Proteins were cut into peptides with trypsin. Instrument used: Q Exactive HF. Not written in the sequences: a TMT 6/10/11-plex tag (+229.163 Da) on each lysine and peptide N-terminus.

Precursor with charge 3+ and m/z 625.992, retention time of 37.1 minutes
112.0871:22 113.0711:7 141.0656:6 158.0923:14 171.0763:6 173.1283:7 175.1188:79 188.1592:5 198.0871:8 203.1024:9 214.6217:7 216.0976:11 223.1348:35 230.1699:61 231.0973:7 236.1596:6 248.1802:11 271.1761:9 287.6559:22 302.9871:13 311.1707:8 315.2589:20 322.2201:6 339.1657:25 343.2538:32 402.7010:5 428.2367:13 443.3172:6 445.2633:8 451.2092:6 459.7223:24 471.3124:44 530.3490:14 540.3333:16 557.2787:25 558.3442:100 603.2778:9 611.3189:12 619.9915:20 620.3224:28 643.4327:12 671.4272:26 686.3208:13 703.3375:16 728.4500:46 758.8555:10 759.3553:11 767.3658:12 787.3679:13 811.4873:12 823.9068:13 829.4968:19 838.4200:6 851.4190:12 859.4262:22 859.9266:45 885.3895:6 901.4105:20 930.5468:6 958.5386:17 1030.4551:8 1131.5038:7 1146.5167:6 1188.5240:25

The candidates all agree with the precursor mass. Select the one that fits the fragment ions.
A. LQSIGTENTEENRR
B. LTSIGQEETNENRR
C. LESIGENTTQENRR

A (LQSIGTENTEENRR).

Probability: 99%
Ion assignments: 175.1188 (y1) | 445.2633 (y3) | 223.1348 (y3(2+)) | 287.6559 (y4(2+)) | 402.7010 (y6(2+)) | 459.7223 (y7(2+)) | 603.2778 (y10(2+)) | 767.3658 (y13(2+)) | 343.2538 (b1) | 471.3124 (b2) | 558.3442 (b3) | 671.4272 (b4) | 728.4500 (b5) | 829.4968 (b6) | 958.5386 (b7) | 158.0923 (y1-NH3) | 428.2367 (y3-NH3) | 214.6217 (y3-NH3(2+)) | 557.2787 (y4-NH3) | 686.3208 (y5-NH3) | 787.3679 (y6-NH3) | 901.4105 (y7-NH3) | 451.2092 (y7-NH3(2+)) | 1030.4551 (y8-NH3) | 1131.5038 (y9-NH3) | 1188.5240 (y10-NH3) | 758.8555 (y13-NH3(2+)) | 540.3333 (b3-H2O) | 811.4873 (b6-H2O) | 315.2589 (a1) | 443.3172 (a2) | 530.3490 (a3) | 643.4327 (a4) | 930.5468 (a7) | 619.9915 (parent-H2O(3+)) | 620.3224 (parent-NH3(3+)) | 198.0871 (int QS-H2O) | 203.1024 (int TE-CO) | 216.0976 (int QS) | 231.0973 (int TE) | 112.0871 (immonium R-NH3) | 230.1699 (whole tag) | 759.3553 (y13-NH3(2+) 13C)